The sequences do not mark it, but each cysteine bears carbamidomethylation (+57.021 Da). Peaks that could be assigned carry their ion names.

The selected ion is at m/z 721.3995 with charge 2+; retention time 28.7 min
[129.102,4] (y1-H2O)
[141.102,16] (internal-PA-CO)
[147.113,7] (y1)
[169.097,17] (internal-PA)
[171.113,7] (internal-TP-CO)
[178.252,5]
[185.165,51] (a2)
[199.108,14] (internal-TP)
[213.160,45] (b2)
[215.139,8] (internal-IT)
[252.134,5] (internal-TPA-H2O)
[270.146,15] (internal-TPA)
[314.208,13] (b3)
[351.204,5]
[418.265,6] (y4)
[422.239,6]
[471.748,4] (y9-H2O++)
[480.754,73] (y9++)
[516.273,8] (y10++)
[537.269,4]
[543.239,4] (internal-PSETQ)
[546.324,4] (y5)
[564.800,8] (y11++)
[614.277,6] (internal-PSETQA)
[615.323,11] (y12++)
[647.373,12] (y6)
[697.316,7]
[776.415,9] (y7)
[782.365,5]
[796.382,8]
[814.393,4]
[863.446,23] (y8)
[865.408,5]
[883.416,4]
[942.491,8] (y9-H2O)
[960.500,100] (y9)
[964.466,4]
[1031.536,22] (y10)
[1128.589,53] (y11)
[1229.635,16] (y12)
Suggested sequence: VITPAPSETQATVK (prob. 0.99)
Mods: none; Bond coverage: 10 of 13; Residues whose order the peaks leave open: V1-I2, A11-V13

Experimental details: Organism of origin: Moorella thermoacetica ATCC 39073. Sample conditions: strain: ATCC 39073. The digesting enzyme was trypsin. Precursors were fragmented using HCD; instrument: Orbitrap Fusion Lumos.